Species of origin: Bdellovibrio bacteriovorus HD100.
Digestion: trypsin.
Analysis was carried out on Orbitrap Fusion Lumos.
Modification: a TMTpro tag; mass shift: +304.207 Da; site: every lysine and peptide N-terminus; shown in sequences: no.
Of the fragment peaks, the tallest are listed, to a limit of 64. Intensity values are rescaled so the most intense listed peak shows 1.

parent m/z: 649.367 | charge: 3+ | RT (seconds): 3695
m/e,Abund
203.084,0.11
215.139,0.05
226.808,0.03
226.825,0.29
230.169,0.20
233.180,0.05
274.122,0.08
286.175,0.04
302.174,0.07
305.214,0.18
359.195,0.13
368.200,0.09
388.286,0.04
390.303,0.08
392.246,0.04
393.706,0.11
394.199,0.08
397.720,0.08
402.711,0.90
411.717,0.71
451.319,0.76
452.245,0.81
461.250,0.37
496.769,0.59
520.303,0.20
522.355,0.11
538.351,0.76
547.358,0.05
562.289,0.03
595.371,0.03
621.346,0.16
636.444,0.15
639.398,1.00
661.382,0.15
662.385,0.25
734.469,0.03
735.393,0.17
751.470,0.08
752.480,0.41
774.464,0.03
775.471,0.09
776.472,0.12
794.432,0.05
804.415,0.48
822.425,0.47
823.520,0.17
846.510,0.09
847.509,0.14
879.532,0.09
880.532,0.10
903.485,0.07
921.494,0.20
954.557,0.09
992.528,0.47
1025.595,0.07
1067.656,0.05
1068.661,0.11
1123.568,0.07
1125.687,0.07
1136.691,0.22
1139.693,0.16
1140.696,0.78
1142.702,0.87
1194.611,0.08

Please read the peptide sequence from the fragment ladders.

The precursor at m/z 649.367 with charge 3+ has a neutral mass of 1945.079 Da.

Reading from the C-terminal end, the y series starts at water plus a proton (19.018):
y1 451.319: +432.301 = K(+304.21)
y2 538.351: +87.032 = S
y3 639.398: +101.047 = T
y4 752.480: +113.082 = L/I
y5 823.520: +71.040 = A
y6 954.557: +131.037 = M
y7 1025.595: +71.038 = A
Going from the last y ion to the whole peptide (MH+): 920.49 = an unresolved gap

Reading from the N-terminal end, the b series starts at a proton (1.007):
b1 392.246: +391.239 = S with the terminal +304.21
b2 520.303: +128.057 = Q
b3 621.346: +101.043 = T
b4 735.393: +114.047 = N
b5 822.425: +87.032 = S
b6 921.494: +99.069 = V
b7 992.528: +71.034 = A
b8 1123.568: +131.040 = M
b9 1194.611: +71.043 = A

Assigned peptide SQTNSVAMAITSK, theoretical mass 1945.080 Da. Note that the steps do not separate L from I.

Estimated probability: 0.99
Assignments: 639.40 y_3, 538.35 y_2, 451.32 y_1, 804.42 b_5-H2O, 992.53 b_7, 822.43 b_5, 752.48 y_4, 520.30 b_2, 921.49 b_6, 305.21 whole tag, 735.39 b_4, 823.52 y_5, 621.35 b_3, 954.56 y_6, 274.12 int(AMA), 1194.61 b_9, 1123.57 b_8, 1025.60 y_7, 903.49 b_6-H2O, 794.43 a_5, 286.18 int(AIT), 392.25 b_1, 734.47 y_4-H2O